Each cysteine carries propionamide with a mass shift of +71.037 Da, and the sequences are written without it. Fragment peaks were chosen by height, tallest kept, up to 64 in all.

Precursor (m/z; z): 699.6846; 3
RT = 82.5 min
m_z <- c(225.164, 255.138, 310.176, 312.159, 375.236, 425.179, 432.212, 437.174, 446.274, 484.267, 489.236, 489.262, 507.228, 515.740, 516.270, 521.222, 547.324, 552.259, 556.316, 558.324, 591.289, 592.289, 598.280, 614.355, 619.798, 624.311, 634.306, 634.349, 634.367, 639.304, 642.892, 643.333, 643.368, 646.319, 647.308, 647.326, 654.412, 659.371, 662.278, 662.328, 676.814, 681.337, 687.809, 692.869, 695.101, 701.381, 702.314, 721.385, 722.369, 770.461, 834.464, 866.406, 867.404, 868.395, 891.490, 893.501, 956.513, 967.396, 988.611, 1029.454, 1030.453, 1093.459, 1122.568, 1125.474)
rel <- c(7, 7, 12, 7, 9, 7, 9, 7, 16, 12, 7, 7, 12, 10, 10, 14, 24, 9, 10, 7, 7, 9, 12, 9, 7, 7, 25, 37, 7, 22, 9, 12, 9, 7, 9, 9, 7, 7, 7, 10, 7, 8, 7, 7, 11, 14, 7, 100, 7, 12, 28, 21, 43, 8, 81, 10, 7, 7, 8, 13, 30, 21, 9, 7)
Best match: AGAFCLSEDAGLGISSTASLR
Assignment confidence: almost certain, 99%
Mods: only the fixed ones; Elemental formula: C88H145N25O32S; Explained intensity: 39%; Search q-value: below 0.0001; Neutral mass: 2096.032 Da; Stretches of unproven order: A1-C5, S7-G11, S19-R21
Annotation:
ion	m/z
y3	375.236
y4	446.274
b5	521.222
y5	547.324
b6	634.306
y6	634.349
y7	721.385
y8	834.464
y9	891.490
b11	1093.459

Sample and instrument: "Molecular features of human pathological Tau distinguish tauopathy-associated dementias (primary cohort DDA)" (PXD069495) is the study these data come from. Origin (species): Homo sapiens. The protease used was trypsin. Note that the instrument was timsTOF Pro.